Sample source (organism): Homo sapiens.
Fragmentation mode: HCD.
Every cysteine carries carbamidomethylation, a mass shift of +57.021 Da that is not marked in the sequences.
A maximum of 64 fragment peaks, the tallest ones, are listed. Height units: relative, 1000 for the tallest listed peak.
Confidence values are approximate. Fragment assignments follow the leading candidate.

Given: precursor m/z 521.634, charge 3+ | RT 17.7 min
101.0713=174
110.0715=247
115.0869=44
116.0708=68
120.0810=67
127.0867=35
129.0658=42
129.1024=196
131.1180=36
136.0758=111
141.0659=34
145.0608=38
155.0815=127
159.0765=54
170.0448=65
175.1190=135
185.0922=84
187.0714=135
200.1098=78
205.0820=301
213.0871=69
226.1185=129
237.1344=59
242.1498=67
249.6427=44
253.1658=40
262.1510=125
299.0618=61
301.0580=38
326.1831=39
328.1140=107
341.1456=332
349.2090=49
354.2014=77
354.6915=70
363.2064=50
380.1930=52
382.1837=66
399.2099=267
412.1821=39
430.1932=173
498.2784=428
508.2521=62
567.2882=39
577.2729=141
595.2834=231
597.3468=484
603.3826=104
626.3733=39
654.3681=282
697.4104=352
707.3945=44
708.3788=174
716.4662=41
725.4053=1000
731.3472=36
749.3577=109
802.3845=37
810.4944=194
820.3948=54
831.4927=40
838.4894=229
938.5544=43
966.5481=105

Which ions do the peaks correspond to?
175.1190: y1 +R
262.1510: y2 +S
399.2099: y3 +H
200.1098: y3²⁺
498.2784: y4 +V
249.6427: y4²⁺
597.3468: b6
654.3681: b7 +G
725.4053: b8 +A
363.2064: b8²⁺
838.4894: b9 +L
966.5481: b10 +Q
382.1837: y3-NH3
253.1658: b2-NH3
127.0867: b2-NH3²⁺
707.3945: b8-H2O
708.3788: b8-NH3
354.2014: b8-H2O²⁺
354.6915: b8-NH3²⁺
626.3733: a7
697.4104: a8
810.4944: a9
938.5544: a10
129.0658: int AG
237.1344: int VH
242.1498: int LQ
101.0713: imm(Q)
110.0715: imm(H)

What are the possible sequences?
LRQAAGGALQVVHSR - 0.99

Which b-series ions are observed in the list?
b6, b7, b8, b9 and b10.

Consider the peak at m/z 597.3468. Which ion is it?
m/z 597.3468 corresponds to b6, i.e. the first 6 residues (LRQAAG), charge 1+.

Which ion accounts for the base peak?
Identity of m/z 725.4053: b8 - the first 8 residues (LRQAAGGA), charge 1+.

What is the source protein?
Solute carrier family 38 member 10 (SLC38A10, Q9HBR0), residues 1093 to 1107.